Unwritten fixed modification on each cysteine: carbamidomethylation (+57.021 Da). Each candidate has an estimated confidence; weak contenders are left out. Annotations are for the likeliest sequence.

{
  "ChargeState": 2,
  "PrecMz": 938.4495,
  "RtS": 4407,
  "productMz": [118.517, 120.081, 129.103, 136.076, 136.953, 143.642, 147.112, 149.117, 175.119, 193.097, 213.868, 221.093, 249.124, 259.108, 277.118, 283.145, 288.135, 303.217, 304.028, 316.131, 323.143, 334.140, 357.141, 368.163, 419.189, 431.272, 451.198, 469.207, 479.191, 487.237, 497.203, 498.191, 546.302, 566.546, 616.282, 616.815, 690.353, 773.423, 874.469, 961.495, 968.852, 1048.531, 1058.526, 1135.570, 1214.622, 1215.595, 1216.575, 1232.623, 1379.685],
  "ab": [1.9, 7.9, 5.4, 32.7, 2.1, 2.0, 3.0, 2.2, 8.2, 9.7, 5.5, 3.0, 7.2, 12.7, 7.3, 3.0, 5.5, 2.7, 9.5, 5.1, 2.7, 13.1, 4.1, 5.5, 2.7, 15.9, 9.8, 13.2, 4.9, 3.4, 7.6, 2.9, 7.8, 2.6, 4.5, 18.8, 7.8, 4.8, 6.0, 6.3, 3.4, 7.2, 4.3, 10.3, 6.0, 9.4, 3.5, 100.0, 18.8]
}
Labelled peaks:
| m/z | ion |
|---|---|
| 175.119 | y1 |
| 303.217 | y2 |
| 431.272 | y3 |
| 546.302 | y4 |
| 773.423 | y6 |
| 874.469 | y7 |
| 961.495 | y8 |
| 1048.531 | y9 |
| 1135.570 | y10 |
| 1232.623 | y11 |
| 616.815 | y11++ |
| 1379.685 | y12 |
| 690.353 | y12++ |
| 277.118 | b2 |
| 334.140 | b3 |
| 497.203 | b4 |
| 1214.622 | y11-H2O |
| 1215.595 | y11-NH3 |
| 259.108 | b2-H2O |
| 316.131 | b3-H2O |
| 479.191 | b4-H2O |
| 249.124 | a2 |
| 469.207 | a4 |
| 193.097 | int. GY-CO |
| 221.093 | int. GY |
| 368.163 | int. FGY |
| 419.189 | int. FPSS |
| 120.081 | imm(F) |
| 136.076 | imm(Y) |
Putative peptide: EFGYFPSSSTNIDQKR (confident)
Elemental formula: C83H122N22O28
Mass error: +2.4 ppm
Backbone bonds with an ion: 13 of 15
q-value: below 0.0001
Order not shown by the fragments: E1-F2, N11-I12

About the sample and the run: Source species: Helicobacter cinaedi CCUG 18818 = ATCC BAA-847. Conditions of this sample: strain: ATCC BAA-847. Proteins were proteolysed with trypsin. Recorded on Q Exactive HF.